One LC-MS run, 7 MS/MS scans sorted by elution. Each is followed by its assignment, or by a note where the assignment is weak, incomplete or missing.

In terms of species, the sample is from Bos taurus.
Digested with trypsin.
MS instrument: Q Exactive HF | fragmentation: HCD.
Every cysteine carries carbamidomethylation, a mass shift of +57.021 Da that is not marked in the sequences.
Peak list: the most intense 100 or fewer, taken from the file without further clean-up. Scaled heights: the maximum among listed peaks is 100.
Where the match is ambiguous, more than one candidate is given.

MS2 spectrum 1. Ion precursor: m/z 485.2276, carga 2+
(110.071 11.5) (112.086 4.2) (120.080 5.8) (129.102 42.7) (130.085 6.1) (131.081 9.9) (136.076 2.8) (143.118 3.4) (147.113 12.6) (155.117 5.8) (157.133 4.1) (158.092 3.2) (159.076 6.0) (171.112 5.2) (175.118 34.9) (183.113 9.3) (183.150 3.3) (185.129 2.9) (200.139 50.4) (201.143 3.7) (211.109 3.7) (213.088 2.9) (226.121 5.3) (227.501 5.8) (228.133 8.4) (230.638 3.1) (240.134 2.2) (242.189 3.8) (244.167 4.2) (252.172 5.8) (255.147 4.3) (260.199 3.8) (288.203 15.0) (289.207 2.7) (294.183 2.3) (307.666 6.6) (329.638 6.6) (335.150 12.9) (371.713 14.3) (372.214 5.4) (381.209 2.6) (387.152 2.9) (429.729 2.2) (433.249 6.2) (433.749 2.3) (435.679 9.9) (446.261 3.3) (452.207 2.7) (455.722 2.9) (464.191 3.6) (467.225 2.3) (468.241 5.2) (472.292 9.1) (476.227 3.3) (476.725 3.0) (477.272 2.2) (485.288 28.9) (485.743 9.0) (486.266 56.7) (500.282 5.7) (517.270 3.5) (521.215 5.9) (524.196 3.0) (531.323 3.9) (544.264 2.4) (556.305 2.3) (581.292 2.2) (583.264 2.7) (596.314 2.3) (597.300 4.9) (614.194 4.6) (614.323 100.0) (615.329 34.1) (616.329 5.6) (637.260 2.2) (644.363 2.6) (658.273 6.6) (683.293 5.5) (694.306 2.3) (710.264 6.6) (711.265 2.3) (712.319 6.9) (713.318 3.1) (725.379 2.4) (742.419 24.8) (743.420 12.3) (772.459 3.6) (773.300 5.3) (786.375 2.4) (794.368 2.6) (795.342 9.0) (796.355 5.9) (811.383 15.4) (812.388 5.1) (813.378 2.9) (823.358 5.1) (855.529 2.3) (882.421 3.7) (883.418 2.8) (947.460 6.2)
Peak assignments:
  129.10 y1-H2O
  130.09 y1-NH3
  131.08 a2
  147.11 y1
  159.08 b2
  240.13 b3-H2O
  242.19 y2-H2O
  260.20 y2
  446.26 y4
  476.23 precursor-H2O++
  476.73 precursor-H2O++ isotope
  524.20 b5
  583.26 y5
  694.31 y6-H2O
  710.26 b7
  711.27 b7 isotope
  712.32 y6
  713.32 y6 isotope
  794.37 y7-NH3
  811.38 y7
  812.39 y7 isotope
  823.36 b8
  882.42 y8
  883.42 y8 isotope
Proposed sequence: SAVEDEGLK and a sodium ion in place of a proton (+21.982 Da), position not fixed by the fragments
Posterior probability: 0.40

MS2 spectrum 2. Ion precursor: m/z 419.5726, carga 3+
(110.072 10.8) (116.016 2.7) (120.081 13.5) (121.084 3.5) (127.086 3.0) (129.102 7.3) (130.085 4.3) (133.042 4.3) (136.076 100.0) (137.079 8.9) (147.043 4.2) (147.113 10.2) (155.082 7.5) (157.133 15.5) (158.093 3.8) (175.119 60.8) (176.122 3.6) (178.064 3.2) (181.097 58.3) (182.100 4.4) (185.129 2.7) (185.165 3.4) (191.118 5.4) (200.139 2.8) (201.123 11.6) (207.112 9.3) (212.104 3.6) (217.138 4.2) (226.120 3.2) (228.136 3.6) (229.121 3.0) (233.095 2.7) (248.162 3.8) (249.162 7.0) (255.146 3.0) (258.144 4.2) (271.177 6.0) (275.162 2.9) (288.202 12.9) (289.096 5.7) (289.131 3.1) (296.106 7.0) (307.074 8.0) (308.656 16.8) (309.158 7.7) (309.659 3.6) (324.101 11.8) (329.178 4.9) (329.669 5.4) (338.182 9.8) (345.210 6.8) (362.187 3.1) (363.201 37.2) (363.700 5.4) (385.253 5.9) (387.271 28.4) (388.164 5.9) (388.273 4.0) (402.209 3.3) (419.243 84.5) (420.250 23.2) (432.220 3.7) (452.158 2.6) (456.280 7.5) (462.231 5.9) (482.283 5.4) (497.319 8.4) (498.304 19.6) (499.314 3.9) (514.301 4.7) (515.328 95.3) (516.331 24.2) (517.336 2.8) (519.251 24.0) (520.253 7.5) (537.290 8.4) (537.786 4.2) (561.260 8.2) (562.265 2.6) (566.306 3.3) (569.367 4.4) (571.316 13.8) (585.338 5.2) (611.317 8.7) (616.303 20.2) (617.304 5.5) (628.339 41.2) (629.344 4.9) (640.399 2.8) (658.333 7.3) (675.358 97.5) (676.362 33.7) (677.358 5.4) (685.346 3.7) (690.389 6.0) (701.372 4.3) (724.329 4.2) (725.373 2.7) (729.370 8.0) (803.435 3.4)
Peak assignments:
  158.09 y1-NH3
  175.12 y1
  176.12 y1 isotope
  258.14 b2
  308.66 y6++
  309.16 y6++ isotope
  309.66 y6++ 2nd isotope
  456.28 b4
  462.23 y4
  519.25 y5
  520.25 y5 isotope
  569.37 b5
  616.30 y6
  617.30 y6 isotope
  640.40 b6
Proposed sequence: KEVVLAPGASER as its M+1 isotope
Posterior probability: 0.90
Monoisotopic mass: 1254.6932 Da
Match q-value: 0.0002

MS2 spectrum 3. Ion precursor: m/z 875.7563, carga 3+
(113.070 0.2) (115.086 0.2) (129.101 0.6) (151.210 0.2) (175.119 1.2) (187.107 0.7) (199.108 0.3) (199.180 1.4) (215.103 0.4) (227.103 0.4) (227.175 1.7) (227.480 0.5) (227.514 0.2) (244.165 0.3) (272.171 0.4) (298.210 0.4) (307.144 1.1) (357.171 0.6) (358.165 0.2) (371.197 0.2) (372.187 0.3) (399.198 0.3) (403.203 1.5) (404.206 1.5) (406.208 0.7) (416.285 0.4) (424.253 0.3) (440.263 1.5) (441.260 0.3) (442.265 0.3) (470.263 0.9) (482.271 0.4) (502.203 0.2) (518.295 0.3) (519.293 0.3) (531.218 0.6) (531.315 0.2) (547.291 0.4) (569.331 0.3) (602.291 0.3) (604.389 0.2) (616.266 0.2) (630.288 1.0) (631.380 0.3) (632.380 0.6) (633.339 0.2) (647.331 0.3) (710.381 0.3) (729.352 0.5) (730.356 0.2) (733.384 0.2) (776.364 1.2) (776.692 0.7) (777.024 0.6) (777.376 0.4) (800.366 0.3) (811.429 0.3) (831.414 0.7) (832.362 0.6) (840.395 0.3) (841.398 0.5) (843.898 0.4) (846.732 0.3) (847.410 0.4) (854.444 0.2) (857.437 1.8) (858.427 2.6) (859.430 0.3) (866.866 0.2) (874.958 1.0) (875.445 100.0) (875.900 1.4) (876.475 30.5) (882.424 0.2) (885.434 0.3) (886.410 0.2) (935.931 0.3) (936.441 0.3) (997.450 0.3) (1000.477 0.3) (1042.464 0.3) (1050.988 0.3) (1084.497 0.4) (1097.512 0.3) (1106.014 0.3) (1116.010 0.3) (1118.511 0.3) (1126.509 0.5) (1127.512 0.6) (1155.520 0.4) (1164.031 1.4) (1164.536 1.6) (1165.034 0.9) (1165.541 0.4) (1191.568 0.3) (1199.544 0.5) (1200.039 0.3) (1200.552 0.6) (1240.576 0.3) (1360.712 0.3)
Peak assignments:
  129.10 y1-H2O
  199.18 a2
  227.18 b2
  298.21 b3
  372.19 internal ENK
  518.30 y4
  647.33 y5
  776.36 y6
  885.43 y14++
  935.93 y15++
  936.44 y15++ isotope
  1000.48 y16++
  1042.46 y17-NH3++
  1050.99 y17++
  1155.52 y19-NH3++
  1164.03 y19++
  1164.54 y19++ isotope
  1165.03 y19++ 2nd isotope
  1165.54 y19++ 3rd isotope
  1199.54 y20++
  1200.04 y20++ isotope
Proposed sequence: LLAPETETHQQETQELEENKEK as its M+1 isotope
Posterior probability: 0.90
Monoisotopic mass: 2623.2613 Da
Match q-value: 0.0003

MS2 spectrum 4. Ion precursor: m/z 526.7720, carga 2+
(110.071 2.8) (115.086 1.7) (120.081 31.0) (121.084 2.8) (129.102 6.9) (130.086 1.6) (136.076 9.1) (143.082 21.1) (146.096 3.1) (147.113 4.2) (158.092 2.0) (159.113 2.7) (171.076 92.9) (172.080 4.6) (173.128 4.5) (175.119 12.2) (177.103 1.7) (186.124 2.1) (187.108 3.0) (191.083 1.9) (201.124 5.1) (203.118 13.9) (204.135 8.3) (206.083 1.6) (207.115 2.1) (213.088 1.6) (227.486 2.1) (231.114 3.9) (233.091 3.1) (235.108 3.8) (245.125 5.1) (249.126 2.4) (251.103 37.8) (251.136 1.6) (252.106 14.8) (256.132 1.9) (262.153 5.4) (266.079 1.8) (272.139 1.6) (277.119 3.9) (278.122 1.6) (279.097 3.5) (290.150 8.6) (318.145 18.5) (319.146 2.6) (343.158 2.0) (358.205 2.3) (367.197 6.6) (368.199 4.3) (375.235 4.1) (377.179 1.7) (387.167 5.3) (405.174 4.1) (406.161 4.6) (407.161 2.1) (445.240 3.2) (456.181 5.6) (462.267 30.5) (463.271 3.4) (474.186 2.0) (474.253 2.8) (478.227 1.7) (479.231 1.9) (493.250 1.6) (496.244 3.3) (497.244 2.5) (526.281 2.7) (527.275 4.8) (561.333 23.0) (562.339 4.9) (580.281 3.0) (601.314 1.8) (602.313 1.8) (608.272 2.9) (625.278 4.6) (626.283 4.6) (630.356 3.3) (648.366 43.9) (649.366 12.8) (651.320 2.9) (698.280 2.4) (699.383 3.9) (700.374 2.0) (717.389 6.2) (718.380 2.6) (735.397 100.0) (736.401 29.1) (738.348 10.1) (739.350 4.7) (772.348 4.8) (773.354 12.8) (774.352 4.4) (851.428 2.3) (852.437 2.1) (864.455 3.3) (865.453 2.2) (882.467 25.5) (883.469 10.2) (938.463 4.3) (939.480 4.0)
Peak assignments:
  120.08 immonium F
  121.08 immonium F isotope
  143.08 a2
  158.09 y1-NH3
  159.11 internal SV-CO
  171.08 b2
  172.08 b2 isotope
  173.13 internal SL-CO
  175.12 y1
  187.11 internal SV
  201.12 internal SL
  207.12 internal FS-CO
  235.11 internal FS
  245.13 y2-NH3
  262.15 y2
  290.15 a3
  318.15 b3
  319.15 b3 isotope
  358.21 y3-NH3
  375.24 y3
  377.18 a4
  387.17 b4-H2O
  405.17 b4
  445.24 y4-NH3
  462.27 y4
  463.27 y4 isotope
  561.33 y5
  562.34 y5 isotope
  630.36 y6-H2O
  648.37 y6
  649.37 y6 isotope
  717.39 y7-H2O
  718.38 y7-NH3
  735.40 y7
  736.40 y7 isotope
  864.46 y8-H2O
  865.45 y8-H2O isotope
  882.47 y8
  883.47 y8 isotope
  939.48 y9
Proposed sequence: (+26)-SGFSSVSLSR
Posterior probability: 0.85
Monoisotopic mass: 1051.5298 Da
Error: -0.4 ppm
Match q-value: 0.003

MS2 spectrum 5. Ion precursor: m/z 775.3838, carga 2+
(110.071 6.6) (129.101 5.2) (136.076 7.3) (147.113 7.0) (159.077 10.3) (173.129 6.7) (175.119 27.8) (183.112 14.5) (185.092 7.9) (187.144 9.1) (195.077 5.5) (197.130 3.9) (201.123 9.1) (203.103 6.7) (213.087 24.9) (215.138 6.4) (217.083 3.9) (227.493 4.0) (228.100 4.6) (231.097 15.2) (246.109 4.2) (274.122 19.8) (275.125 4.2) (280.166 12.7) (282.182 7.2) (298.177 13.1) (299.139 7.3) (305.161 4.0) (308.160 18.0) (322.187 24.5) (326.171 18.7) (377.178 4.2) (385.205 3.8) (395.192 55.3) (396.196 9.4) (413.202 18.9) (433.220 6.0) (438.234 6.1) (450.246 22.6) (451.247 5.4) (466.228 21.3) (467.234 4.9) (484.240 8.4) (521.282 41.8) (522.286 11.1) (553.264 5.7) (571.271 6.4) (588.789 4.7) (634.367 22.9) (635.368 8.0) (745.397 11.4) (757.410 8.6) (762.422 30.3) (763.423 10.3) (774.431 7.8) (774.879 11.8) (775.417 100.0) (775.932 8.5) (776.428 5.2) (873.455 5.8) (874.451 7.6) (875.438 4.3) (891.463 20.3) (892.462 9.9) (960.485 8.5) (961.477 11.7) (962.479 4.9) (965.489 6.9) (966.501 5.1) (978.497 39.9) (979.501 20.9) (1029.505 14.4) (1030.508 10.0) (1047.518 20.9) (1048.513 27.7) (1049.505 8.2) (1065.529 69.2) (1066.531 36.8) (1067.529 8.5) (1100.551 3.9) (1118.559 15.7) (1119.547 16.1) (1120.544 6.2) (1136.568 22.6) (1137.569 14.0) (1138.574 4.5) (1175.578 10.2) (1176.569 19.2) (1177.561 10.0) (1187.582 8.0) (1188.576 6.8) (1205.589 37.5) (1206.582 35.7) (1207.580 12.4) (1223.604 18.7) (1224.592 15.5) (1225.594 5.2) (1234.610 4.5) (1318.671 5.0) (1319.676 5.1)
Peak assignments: none made
Proposed sequence: not identified

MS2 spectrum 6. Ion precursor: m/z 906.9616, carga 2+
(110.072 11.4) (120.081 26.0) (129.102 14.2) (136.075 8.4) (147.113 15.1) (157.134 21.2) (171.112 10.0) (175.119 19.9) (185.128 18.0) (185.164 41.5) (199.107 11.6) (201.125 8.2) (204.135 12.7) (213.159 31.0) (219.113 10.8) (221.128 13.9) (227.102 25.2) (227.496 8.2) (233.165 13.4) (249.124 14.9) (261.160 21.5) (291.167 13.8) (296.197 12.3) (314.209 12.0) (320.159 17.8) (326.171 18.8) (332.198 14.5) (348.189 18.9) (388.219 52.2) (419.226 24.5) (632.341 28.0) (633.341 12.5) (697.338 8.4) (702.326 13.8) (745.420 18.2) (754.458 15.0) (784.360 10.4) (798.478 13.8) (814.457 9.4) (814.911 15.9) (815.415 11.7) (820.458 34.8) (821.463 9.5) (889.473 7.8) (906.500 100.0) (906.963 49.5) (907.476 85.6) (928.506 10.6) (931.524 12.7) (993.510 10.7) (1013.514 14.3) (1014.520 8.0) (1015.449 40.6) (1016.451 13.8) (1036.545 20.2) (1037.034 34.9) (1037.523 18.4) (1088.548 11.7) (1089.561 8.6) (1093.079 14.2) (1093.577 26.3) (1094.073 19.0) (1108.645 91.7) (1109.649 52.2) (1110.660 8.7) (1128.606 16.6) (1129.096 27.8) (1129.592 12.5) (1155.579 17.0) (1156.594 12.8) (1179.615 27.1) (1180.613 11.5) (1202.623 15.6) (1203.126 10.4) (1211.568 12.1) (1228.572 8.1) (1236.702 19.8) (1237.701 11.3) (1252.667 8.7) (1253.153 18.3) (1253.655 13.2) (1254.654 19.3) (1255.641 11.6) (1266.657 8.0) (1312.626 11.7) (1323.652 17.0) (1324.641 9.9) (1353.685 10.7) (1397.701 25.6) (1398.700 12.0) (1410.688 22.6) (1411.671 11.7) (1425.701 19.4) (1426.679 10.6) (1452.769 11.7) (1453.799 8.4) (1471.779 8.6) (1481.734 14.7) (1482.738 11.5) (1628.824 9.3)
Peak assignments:
  120.08 immonium F
  129.10 y1-H2O
  147.11 y1
  157.13 a2
  185.13 b2
  204.14 y2
  291.17 y3
  296.20 internal VTL-H2O
  314.21 internal VTL
  332.20 b3
  388.22 y4
  697.34 y14-NH3++
  798.48 y8
  814.91 y16++
  815.42 y16++ isotope
  906.96 precursor++
  1015.45 b10
  1016.45 b10 isotope
  1179.62 y11
  1180.61 y11 isotope
  1211.57 b12
  1266.66 y12
  1312.63 b13
  1323.65 y13
  1410.69 y14
  1425.70 b14
  1481.73 y15
  1482.74 y15 isotope
  1628.82 y16
Proposed sequence: AIFASGSPFDPVTLPSGK and a sodium ion in place of a proton (+21.982 Da), position not fixed by the fragments
Posterior probability: 0.90

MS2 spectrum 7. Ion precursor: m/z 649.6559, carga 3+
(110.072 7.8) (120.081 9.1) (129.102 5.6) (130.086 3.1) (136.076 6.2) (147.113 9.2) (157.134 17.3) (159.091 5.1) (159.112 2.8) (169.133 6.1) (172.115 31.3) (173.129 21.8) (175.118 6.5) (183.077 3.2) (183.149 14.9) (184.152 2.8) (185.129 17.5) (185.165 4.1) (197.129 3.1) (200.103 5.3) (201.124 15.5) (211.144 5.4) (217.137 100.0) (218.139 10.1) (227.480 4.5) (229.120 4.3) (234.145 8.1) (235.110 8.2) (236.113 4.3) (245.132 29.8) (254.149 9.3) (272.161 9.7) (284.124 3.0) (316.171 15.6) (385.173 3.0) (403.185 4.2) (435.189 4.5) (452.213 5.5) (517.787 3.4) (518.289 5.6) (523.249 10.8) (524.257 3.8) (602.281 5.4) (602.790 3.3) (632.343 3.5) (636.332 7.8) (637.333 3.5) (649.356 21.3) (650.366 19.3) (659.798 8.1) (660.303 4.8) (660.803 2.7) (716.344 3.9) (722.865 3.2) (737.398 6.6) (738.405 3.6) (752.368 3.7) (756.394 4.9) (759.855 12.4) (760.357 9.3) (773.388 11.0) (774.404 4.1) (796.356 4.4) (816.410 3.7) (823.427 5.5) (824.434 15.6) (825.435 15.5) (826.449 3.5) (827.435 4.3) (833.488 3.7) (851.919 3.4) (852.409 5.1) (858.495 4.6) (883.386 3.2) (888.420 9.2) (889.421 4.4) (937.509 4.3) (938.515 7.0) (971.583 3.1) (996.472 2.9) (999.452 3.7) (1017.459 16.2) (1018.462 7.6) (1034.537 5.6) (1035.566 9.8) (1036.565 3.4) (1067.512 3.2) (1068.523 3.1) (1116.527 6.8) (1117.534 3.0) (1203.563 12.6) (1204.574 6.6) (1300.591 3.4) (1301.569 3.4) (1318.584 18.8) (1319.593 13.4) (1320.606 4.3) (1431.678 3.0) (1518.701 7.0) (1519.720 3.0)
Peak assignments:
  110.07 immonium H
  129.10 y1-H2O
  130.09 y1-NH3
  147.11 y1
  157.13 internal IA-CO
  159.09 immonium W
  173.13 internal LS-CO
  185.13 internal IA
  201.12 internal LS
  217.14 a2
  218.14 a2 isotope
  229.12 internal ID
  234.15 y2
  245.13 b2
  254.15 internal ALS-H2O
  272.16 internal ALS
  316.17 b3
  403.19 internal SIDS
  435.19 y3-NH3
  452.21 y3
  523.25 y4
  524.26 y4 isotope
  602.28 y10++
  636.33 y5
  637.33 y5 isotope
  659.80 y11++
  660.30 y11++ isotope
  660.80 y11++ 2nd isotope
  716.34 y12++
  759.86 y13++
  760.36 y13++ isotope
  773.39 y6
  816.41 y14++
  851.92 y15++
  888.42 y7
  889.42 y7 isotope
  999.45 y8-H2O
  1017.46 y8
  1018.46 y8 isotope
  1116.53 y9
  1117.53 y9 isotope
  1203.56 y10
  1204.57 y10 isotope
  1300.59 y11-H2O
  1301.57 y11-NH3
  1318.58 y11
  1319.59 y11 isotope
  1320.61 y11 2nd isotope
  1431.68 y12
  1518.70 y13
Proposed sequence: MIALSIDSVEDHLAW(diox)SK
Posterior probability: 0.90
Monoisotopic mass: 1945.9455 Da
Error: +0.2 ppm